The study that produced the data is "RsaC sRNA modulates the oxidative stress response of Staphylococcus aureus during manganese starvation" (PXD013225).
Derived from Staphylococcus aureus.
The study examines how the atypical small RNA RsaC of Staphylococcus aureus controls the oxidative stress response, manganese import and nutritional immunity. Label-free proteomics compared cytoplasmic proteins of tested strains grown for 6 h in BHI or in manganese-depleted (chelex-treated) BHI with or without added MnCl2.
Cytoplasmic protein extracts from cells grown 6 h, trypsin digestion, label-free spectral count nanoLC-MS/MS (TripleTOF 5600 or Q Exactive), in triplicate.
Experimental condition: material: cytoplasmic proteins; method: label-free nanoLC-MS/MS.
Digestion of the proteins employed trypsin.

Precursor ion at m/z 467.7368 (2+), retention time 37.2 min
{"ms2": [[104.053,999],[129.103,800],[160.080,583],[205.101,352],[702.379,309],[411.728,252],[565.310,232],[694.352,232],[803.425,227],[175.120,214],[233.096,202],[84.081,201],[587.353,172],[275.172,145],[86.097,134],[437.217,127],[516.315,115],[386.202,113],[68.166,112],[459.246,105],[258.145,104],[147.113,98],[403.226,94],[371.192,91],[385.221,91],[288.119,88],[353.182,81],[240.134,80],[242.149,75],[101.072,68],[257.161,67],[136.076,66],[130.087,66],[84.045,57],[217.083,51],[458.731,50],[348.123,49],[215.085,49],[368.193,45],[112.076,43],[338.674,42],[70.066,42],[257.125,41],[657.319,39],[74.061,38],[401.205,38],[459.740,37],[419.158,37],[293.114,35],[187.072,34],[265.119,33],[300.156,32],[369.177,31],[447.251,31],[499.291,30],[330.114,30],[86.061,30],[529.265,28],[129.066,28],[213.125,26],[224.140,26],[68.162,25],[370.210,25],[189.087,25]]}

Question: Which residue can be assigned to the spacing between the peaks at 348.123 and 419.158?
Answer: Spacing 71.035 -> alanine (A), residue mass 71.037.

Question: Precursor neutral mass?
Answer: 933.459 Da = 2 × (m/z − 1.00728).

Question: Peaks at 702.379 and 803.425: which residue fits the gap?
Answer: Observed 101.046, residue mass 101.048, matched to threonine (T).

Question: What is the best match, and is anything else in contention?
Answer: MTDALQQK - almost certain

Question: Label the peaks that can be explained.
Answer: imm(M) at 104.053 | y1-H2O at 129.103 | a2 at 205.101 | y6 at 702.379 | y7 at 803.425 | b2 at 233.096 | imm(K-NH3) at 84.081 | y5 at 587.353 | y2 at 275.172 | imm(L/I) at 86.097 | y4 at 516.315 | y3-NH3 at 386.202 | y2-NH3 at 258.145 | y1 at 147.113 | y3 at 403.226 | y3-H2O at 385.221 | int. TDA at 288.119 | int. LQ at 242.149 | imm(Q) at 101.072 | y2-H2O at 257.161 | y1-NH3 at 130.087 | imm(Q-NH3) at 84.045 | int. TD at 217.083 | parent-H2O^2 at 458.731 | b3 at 348.123 | b2-H2O at 215.085 | int. QQ at 257.125 | imm(T) at 74.061 | int. TDAL at 401.205 | b4 at 419.158 | int. DA at 187.072 | int. DAL at 300.156 | y4-NH3 at 499.291 | b3-H2O at 330.114 | int. LQQ at 370.210 | int. TD-CO at 189.087

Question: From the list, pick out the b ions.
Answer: b2, b3 and b4.